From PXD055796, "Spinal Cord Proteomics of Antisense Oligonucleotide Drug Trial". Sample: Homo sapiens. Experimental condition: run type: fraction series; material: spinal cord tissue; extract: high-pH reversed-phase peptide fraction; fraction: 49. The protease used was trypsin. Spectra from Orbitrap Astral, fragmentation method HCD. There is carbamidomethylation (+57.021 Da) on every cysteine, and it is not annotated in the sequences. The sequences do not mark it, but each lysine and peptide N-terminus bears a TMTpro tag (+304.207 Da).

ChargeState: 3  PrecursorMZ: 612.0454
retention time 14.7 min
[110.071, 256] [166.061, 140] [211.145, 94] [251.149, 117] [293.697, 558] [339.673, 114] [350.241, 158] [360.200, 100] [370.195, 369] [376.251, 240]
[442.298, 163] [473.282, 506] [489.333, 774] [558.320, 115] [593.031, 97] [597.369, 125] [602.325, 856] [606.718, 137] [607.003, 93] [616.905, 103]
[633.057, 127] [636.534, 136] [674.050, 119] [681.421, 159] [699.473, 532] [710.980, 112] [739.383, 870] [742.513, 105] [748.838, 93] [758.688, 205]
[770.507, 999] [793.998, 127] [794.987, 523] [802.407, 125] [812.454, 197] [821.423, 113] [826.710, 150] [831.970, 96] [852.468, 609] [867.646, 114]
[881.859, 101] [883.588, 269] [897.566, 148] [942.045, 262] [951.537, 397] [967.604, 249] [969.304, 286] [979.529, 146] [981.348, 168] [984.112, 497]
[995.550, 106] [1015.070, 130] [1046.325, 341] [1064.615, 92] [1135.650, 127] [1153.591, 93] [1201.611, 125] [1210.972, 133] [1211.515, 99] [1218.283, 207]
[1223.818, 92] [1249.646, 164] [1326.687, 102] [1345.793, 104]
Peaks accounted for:
360.200 y4
473.282 y5 +L
602.325 y6 +E
739.383 y7 +H
370.195 y7++
852.468 y8 +L
951.537 y9 +V
1064.615 y10 +L
1135.650 y11 +A
1345.793 y13 +PL
376.251 b1 +A
489.333 b2 +L
699.473 b4 +PL
770.507 b5 +A
883.588 b6 +L
616.905 b9++ +VLH
681.421 b10++ +E
742.513 a5
211.145 internal-LP
251.149 internal-LH
110.071 immonium H
Peptide candidates:
- ALPLALVLHELGAGR, probability 0.99
Mods: only the fixed ones | Error: -0.9 ppm | Explained intensity: 51% | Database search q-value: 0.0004 | Source protein: Thymidine phosphorylase (TYMP, P19971) | Location: 394-408 | Organism: Homo sapiens | Measured neutral mass: 1833.114 Da